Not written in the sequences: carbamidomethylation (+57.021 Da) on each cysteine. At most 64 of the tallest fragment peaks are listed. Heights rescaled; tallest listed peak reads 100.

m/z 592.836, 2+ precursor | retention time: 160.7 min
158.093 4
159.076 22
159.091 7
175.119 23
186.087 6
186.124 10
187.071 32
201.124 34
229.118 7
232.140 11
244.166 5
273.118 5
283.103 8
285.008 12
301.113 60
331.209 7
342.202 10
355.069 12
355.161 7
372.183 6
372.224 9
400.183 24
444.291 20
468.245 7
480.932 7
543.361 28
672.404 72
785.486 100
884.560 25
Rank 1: DANVIEVLVGR (high)
Mods: none | Elemental formula: C51H89N15O17 | Matched intensity: 86% | Bond coverage: 9 of 10 | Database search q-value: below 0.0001 | Taxon: Pseudomonas aeruginosa | Observed mass: 1183.657 Da | Residues whose order the peaks leave open: D1-A2
Peak labels:
- y7, 785.486
- y6, 672.404
- b3, 301.113
- internal-EV-CO, 201.124
- b2, 187.071
- y5, 543.361
- y8, 884.560
- b4, 400.183
- y1, 175.119
- a2, 159.076
- y4, 444.291
- y2, 232.140
- internal-VIE, 342.202
- b3-H2O, 283.103
- internal-EV, 229.118
- y3, 331.209
- internal-AN, 186.087
- a3, 273.118
- y1-NH3, 158.093

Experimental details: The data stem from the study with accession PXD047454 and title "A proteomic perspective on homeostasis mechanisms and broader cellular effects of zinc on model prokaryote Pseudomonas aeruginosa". Sampled organism(s): Pseudomonas aeruginosa PAO1. Experimental condition: material: cells; medium: M9 minimal medium; time: 16 h (mid-log phase). The protease here was trypsin. The data come from Q Exactive.